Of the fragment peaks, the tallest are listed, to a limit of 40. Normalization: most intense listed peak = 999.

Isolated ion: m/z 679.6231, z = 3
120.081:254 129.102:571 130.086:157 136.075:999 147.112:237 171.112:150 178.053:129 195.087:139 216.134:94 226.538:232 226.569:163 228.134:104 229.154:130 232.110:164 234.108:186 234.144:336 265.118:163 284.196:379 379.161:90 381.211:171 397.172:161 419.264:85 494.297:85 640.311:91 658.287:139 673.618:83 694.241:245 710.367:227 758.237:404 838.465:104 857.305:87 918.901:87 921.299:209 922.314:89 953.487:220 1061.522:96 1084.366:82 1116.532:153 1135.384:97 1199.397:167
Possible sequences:
#1 HGDM(+15.99)EGDYYDKSEIFSK (confidence 0.99)
Calculated mass: 2035.8469 Da | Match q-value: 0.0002 | Taxon: Fervidobacterium changbaicum | Residues the ladder does not order: H1-G2, D3-D7, S12-E13
Explained peaks: 147.112 y1+; 234.144 y2+; 381.211 y3+; 494.297 y4+; 710.367 y6+; 838.465 y7+; 953.487 y8+; 640.311 y10++; 195.087 b2+; 758.237 b7+; 921.299 b8+; 1084.366 b9+; 1199.397 b10+; 129.102 y1-H2O+; 130.086 y1-NH3+; 216.134 y2-H2O+; 694.241 b7-CH4SO+; 857.305 b8-CH4SO+; 658.287 parent-CH4SO+++; 673.618 parent-H2O+++; 120.081 immonium F; 136.075 immonium Y

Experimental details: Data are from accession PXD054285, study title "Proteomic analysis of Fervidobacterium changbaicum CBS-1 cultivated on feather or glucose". The specimen is from Fervidobacterium changbaicum. Bead-beating protein extraction, short SDS-PAGE migration, single band excision, cysteine alkylation, trypsin digestion; Exploris 480 data-dependent acquisition, label-free spectral counting. Sample conditions: strain: CBS-1; genome: CP026721. Peptides were produced with trypsin as the protease. These spectra were measured on Orbitrap Exploris 480.